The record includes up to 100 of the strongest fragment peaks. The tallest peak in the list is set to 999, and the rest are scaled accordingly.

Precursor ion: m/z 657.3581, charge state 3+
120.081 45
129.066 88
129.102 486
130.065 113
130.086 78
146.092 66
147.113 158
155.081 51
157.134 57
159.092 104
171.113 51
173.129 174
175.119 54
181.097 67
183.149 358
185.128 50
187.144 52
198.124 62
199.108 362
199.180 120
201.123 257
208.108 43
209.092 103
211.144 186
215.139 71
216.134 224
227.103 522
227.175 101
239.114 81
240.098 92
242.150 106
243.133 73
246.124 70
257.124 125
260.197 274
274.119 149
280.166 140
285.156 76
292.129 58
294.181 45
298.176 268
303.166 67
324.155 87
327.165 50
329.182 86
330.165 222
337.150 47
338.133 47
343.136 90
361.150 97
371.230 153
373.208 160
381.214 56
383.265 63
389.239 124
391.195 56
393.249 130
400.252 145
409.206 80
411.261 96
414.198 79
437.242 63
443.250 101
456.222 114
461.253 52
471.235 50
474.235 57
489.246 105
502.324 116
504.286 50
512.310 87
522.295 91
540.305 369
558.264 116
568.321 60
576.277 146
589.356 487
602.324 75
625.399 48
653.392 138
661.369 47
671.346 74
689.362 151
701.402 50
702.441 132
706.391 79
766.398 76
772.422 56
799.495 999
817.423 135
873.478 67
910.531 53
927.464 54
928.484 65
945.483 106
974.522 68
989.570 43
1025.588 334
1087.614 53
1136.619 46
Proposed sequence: SKSWSLQQPEPISLELK
Assignment confidence: secure
Molecular formula: C89H144N22O28; Bonds covered: 14 of 16
Peak annotations:
129.102 → y1-H2O
130.086 → y1-NH3
147.113 → y1
159.092 → immonium W
173.129 → internal-SL-CO
183.149 → internal-PI-CO
198.124 → b2-H2O
199.108 → b2-NH3
201.123 → internal-SL
209.092 → internal-PE-H2O
211.144 → internal-PI
215.139 → internal-LE-CO
216.134 → b2
227.103 → internal-PE
242.150 → internal-LQ
243.133 → internal-LE
246.124 → internal-SW-CO
257.124 → internal-QQ
260.197 → y2
274.119 → internal-SW
280.166 → internal-PIS-H2O
285.156 → b3-H2O
298.176 → internal-PIS
303.166 → b3
324.155 → internal-PEP
329.182 → internal-SLQ
330.165 → internal-SLE
361.150 → internal-SWS
371.230 → y3-H2O
389.239 → y3
400.252 → y7²⁺
411.261 → internal-PISL
437.242 → internal-PEPI
443.250 → internal-ISLE
461.253 → a4
471.235 → b4-H2O
474.235 → internal-SWSL
489.246 → b4
502.324 → y4
540.305 → internal-PISLE
558.264 → b5-H2O
568.321 → y10-H2O²⁺
576.277 → b5
589.356 → y5
653.392 → internal-PISLEL
661.369 → a6
671.346 → b6-H2O
689.362 → b6
702.441 → y6
799.495 → y7
817.423 → b7
910.531 → y8-H2O
927.464 → b8-H2O
945.483 → b8
1025.588 → y9
1136.619 → y10-NH3

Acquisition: Recorded for this sample: run type: standard. Fragmentation = HCD. The peptides are synthetic standards.